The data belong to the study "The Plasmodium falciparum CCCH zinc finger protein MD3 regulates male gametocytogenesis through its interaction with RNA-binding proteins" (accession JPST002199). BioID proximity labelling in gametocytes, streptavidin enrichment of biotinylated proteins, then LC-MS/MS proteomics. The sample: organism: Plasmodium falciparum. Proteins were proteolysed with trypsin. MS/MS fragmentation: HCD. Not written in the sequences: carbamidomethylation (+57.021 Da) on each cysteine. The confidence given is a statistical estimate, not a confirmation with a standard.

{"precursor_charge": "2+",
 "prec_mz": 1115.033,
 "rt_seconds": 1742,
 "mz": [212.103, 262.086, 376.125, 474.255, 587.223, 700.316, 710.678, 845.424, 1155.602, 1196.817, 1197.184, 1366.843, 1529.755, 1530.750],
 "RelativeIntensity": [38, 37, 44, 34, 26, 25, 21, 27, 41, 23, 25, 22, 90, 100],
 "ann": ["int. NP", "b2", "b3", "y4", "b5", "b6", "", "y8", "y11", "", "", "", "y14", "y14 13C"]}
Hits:
1. M(ox)NNPNIPNYPNVNVSAPETK (0.90)
Modified residues: oxidation on M1
Theoretical neutral mass: 2228.0532 Da
Intensity explained: 84%
Bonds covered: 7 of 19
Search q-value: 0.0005
Neutral mass: 2228.051 Da